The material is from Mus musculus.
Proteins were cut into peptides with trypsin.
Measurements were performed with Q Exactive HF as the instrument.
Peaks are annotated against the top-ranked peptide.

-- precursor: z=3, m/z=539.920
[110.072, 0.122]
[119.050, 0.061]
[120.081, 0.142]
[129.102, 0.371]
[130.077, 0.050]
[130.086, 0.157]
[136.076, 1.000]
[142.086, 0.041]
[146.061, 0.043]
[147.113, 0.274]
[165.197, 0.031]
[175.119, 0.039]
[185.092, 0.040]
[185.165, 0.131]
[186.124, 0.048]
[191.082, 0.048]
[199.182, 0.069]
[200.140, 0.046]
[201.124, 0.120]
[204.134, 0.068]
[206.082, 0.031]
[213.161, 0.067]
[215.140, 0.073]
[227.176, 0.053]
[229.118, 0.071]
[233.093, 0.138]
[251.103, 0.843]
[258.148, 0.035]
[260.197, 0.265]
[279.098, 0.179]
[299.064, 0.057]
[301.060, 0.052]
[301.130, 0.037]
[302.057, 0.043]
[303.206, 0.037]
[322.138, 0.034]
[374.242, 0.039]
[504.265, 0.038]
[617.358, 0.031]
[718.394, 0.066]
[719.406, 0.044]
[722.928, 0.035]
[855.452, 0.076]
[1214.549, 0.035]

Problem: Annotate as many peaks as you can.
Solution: 147.11: y1 +K; 260.20: y2 +L; 504.27: y4 +ED; 617.36: y5 +I; 718.39: y6 +T; 855.45: y7 +H; 279.10: b2 +DY; 129.10: y1-H2O; 130.09: y1-NH3; 251.10: a2; 201.12: DL-CO internal; 215.14: TI internal; 229.12: DL internal; 301.13: YH internal; 322.14: YSA internal; 110.07: imm. H; 136.08: imm. Y

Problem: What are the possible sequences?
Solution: DYSAYYHTIEDLK - very high, 99%

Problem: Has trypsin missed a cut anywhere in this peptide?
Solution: None present.

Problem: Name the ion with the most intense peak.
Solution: m/z 136.076 corresponds to imm. Y, i.e. the immonium ion of tyrosine.

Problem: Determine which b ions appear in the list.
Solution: b2.